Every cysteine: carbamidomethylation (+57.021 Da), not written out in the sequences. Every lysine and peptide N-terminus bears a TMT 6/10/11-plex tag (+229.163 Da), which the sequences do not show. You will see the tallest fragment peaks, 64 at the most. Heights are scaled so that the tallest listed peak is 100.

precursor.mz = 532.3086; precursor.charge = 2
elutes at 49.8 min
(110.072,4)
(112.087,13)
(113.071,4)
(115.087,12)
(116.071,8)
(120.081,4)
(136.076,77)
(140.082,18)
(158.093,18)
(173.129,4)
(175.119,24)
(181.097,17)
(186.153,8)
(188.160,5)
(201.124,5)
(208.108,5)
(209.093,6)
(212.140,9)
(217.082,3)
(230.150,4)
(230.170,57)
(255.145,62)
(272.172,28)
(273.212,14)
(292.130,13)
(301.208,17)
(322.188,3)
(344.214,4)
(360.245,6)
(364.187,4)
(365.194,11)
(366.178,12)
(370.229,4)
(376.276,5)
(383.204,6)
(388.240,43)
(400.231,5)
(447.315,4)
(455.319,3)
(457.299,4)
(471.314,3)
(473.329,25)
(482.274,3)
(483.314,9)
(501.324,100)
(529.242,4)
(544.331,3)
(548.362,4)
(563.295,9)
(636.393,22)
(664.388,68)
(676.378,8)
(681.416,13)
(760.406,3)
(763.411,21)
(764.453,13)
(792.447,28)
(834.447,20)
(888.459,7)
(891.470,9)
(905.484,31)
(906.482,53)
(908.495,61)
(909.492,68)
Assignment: ASLYQPR
Estimated probability: 99%
PTMs: only the fixed ones | Calculated mass: 1062.6025 Da | Precursor error: +0.2 ppm | Bonds covered: 6 of 6 | Taxon: Drosophila melanogaster | Observed mass: 1062.603 Da
Peak identities:
- imm(R-17), 112.087
- imm(Y), 136.076
- y1-17, 158.093
- SL-28 internal, 173.129
- y1, 175.119
- SL internal, 201.124
- whole tag, 230.170
- y2-17, 255.145
- y2, 272.172
- a1, 273.212
- YQ internal, 292.130
- b1, 301.208
- a2, 360.245
- SLY internal, 364.187
- b2-18, 370.229
- y3-17, 383.204
- b2, 388.240
- y3, 400.231
- a3, 473.329
- b3-18, 483.314
- b3, 501.324
- y4, 563.295
- a4, 636.393
- b4, 664.388
- y5, 676.378
- y6, 763.411
- a5, 764.453
- b5, 792.447

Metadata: Organism of origin: Drosophila melanogaster. iPOND (isolation of proteins on nascent DNA) coupled to TMT quantitative proteomics was used to identify replication fork-associated proteins in post-MZT Drosophila embryos and cultured S2 cells. EdU pulse-labelled samples were compared with thymidine chase controls across biological replicates multiplexed in one TMT experiment per system. Sample conditions: extract: iPOND streptavidin pull-down of EdU-labelled nascent chromatin; multiplexed conditions: EdU pulse and thymidine chase replicates. Cleaved with trypsin. Note that fragmentation was by HCD.